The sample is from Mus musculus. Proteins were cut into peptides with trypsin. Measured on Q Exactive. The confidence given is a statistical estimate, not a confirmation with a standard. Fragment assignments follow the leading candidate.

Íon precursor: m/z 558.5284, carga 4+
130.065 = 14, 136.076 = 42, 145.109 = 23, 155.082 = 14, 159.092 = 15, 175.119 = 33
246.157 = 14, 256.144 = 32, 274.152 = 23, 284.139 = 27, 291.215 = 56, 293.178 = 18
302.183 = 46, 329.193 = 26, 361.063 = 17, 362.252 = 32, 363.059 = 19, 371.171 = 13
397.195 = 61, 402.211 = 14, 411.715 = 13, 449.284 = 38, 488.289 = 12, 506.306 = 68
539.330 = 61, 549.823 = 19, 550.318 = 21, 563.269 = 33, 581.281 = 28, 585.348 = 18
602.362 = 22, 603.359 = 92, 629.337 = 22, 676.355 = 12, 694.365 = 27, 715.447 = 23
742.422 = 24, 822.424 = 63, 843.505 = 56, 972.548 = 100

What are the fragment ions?
y1 +K(itraq4) at 291.215 | y2 +A at 362.252 | y3 +S at 449.284 | y4 +G at 506.306 | y5 +P at 603.359 | y5^2 at 302.183 | b2 +(itraq4)-HD at 397.195 | b4 +PS at 581.281 | b5 +L at 694.365 | b6 +Q at 822.424 | b6^2 at 411.715 | y5-H2O at 585.348 | y5-H2O^2 at 293.178 | b4-H2O at 563.269 | b5-H2O at 676.355 | int(PG) at 155.082 | int(PW-CO) at 256.144 | int(PW) at 284.139 | int(PWS) at 371.171 | imm. Y at 136.076 | imm. W at 159.092 | whole tag at 145.109

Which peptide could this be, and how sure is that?
1. (itraq4)-HDPSLQPWSASYDPGSAK(itraq4) - 0.99

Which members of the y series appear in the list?
y1, y2, y3, y4 and y5.

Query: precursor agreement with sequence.
The theoretical m/z is 558.5297, which gives an error of -2.4 ppm.

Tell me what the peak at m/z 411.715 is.
Peak at m/z 411.715, assigned b6^2: the first 6 residues (HDPSLQ), charge 2+.

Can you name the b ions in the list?
b2, b4, b5 and b6.